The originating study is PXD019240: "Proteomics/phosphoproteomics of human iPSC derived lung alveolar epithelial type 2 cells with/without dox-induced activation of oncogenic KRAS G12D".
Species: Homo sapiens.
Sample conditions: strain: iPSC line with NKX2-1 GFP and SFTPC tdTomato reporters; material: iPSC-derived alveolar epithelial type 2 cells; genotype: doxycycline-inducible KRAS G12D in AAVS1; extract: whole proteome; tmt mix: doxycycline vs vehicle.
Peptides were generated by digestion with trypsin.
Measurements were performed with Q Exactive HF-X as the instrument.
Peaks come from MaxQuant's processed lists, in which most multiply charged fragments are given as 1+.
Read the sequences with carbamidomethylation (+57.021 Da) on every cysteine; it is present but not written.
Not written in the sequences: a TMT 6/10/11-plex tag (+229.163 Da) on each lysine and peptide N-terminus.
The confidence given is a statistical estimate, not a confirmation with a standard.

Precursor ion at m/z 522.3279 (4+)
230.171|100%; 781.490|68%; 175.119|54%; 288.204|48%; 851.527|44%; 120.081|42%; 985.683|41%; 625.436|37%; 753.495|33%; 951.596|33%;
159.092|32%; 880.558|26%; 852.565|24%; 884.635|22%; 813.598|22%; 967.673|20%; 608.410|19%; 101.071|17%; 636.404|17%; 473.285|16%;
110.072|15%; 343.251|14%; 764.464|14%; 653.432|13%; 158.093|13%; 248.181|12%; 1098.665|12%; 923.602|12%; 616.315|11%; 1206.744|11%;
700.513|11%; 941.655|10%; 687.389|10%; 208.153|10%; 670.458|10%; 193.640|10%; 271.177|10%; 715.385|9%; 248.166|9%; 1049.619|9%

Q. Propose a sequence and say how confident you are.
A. RGPLQVAFTIKELR
Match probability: 99%

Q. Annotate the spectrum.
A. whole tag (230.171), b5 (781.490), y1 (175.119), y2 (288.204), immonium F (120.081), a4 (625.436), a5 (753.495), b7 (951.596), b6 (880.558), a6 (852.565), immonium Q (101.071), b4-17 (636.404), b5-17 (764.464), b4 (653.432), y1-17 (158.093), b8 (1098.665), a7 (923.602), y8 (1206.744), b1^2 (193.640), y2-17 (271.177)

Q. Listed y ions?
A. y1, y2 and y8.

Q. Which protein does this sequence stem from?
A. NADPH:adrenodoxin oxidoreductase, mitochondrial (FDXR, P22570), residues 229 to 242.

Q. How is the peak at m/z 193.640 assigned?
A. At m/z 193.640: b1^2, corresponding to the first residue (R), charge 2+.

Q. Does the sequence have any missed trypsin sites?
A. Uncut after R1 and K11; total 2.